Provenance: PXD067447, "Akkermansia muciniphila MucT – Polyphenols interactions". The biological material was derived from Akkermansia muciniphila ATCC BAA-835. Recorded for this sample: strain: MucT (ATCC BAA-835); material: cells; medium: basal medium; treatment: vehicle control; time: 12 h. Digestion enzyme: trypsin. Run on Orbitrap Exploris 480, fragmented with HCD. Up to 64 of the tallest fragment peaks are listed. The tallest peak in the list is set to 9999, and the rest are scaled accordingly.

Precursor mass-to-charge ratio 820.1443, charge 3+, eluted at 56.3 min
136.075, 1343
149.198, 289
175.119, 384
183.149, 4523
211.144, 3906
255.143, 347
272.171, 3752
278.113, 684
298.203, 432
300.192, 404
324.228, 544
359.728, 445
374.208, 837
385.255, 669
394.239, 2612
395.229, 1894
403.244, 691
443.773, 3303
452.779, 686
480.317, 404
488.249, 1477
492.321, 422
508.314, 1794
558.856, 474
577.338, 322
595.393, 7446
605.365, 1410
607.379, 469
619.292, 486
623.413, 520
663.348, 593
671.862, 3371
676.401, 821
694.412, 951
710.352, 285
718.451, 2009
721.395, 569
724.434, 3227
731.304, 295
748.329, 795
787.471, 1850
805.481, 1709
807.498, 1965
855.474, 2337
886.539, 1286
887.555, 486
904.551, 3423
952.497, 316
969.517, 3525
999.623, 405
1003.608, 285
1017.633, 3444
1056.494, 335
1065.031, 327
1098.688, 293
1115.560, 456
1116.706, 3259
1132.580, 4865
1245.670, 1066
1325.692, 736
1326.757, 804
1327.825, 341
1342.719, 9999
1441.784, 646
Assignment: PLPSPLISVIVPIYNMEPLLPR, 99%
PTMs: none
Chemical formula: C117H192N26O29S
Bond coverage: 17 of 21
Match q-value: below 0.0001
Protein match: Glycosyl transferase family 2 (Amuc_0941, B2UQN8)
Position in protein: 2-23
Precursor neutral mass: 2457.411 Da
Peaks accounted for:
  136.075 Y immonium
  175.119 y1+
  183.149 a2+
  211.144 b2+
  255.143 y2-NH3+
  272.171 y2+
  278.113 internal YN
  298.203 y5++
  300.192 internal ISV
  324.228 internal PLI
  374.208 internal PIY
  385.255 y3+
  395.229 b4+
  488.249 internal PIYN
  508.314 internal PSPLI
  595.393 y5+
  605.365 b6+
  619.292 internal PIYNM
  623.413 internal PLISVI
  663.348 y11-NH3++
  671.862 y11++
  718.451 b7+
  721.395 y12++
  724.434 y6+
  748.329 internal PIYNME
  787.471 b8-H2O+
  805.481 b8+
  855.474 y7+
  886.539 b9-H2O+
  904.551 b9+
  952.497 y8-NH3+
  969.517 y8+
  999.623 b10-H2O+
  1017.633 b10+
  1098.688 b11-H2O+
  1115.560 y9-NH3+
  1116.706 b11+
  1132.580 y9+
  1245.670 y10+
  1325.692 y11-NH3+
  1342.719 y11+
  1441.784 y12+